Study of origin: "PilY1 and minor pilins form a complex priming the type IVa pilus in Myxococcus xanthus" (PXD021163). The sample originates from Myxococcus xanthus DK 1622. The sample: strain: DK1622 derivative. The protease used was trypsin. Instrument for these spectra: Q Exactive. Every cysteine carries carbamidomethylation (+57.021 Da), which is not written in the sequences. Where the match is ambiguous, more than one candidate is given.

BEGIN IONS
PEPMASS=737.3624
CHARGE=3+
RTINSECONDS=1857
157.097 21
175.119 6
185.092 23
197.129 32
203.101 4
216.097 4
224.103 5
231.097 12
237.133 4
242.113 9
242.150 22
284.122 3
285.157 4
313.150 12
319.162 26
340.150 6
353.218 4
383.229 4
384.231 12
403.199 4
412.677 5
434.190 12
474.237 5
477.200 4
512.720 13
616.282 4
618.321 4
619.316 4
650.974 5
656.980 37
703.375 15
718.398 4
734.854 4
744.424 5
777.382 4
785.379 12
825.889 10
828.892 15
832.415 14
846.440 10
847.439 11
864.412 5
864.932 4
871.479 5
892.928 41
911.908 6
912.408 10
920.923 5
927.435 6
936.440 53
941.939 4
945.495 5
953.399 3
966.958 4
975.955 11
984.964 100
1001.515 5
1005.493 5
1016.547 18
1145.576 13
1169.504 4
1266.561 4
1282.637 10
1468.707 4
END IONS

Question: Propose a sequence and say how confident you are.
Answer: AAVPSGASTGEHEAIELRDGDK (almost certain, 99%)

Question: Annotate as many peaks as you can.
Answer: 984.96 = y19++ | 936.44 = y18++ | 892.93 = y17++ | 656.98 = y19+++ | 197.13 = internal VP | 319.16 = y3 | 185.09 = internal PS | 242.15 = b3 | 157.10 = internal PS-CO | 1016.55 = y9 | 703.38 = y6 | 828.89 = y15++ | 832.42 = y7 | 1145.58 = y10 | 313.15 = internal PSGA | 785.38 = y14++ | 434.19 = y4 | 975.96 = y19-H2O++ | 1282.64 = y11 | 242.11 = internal PSG | 927.44 = y18-H2O++ | 945.50 = y8 | 864.41 = y16++ | 224.10 = internal PSG-H2O | 734.85 = y13++ | 216.10 = internal SGA | 1468.71 = y13